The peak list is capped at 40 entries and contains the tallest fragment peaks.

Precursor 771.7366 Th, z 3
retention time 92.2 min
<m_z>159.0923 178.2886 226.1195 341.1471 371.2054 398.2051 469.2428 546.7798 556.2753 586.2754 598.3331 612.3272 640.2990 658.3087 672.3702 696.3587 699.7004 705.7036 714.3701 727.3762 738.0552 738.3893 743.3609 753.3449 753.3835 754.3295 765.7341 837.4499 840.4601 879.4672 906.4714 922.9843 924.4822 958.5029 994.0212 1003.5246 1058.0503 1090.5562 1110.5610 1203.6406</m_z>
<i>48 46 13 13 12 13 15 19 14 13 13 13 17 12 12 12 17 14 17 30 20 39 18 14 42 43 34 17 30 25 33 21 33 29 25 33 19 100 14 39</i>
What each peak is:
159.09: imm(W)
226.12: int. PQ
371.21: y(3)+
398.21: b(4)+
469.24: b(5)+
556.28: b(6)+
598.33: y(5)+
705.70: y(19)+++
727.38: y(6)+
738.06: y(20)+++
738.39: y(20)+++ iso1
765.73: precursor-H2O+++
837.45: b(9)+
840.46: y(7)+
879.47: y(15)++
906.47: b(10)-H2O+
922.98: y(16)++
924.48: b(10)+
958.50: y(17)++
994.02: y(18)++
1003.52: y(8)+
1058.05: y(19)++
1090.56: y(9)+
1110.56: b(11)+
1203.64: y(10)+
Match: TPQAASPLASWLSYLENLHSK
Est. probability: 98%
Modified residues: none | Calculated mass: 2312.1801 Da | Mass error: +3.4 ppm | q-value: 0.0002 | Measured neutral mass: 2312.188 Da | Residues the ladder does not order: P7-A9, N17-L18, H19-K21

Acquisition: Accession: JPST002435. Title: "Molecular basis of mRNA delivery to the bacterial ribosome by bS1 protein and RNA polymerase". The biological material was derived from Escherichia coli. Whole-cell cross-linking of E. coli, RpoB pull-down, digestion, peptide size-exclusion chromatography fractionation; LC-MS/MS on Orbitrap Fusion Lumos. The protease here was trypsin. How were the spectra acquired? On Orbitrap Fusion Lumos, using HCD.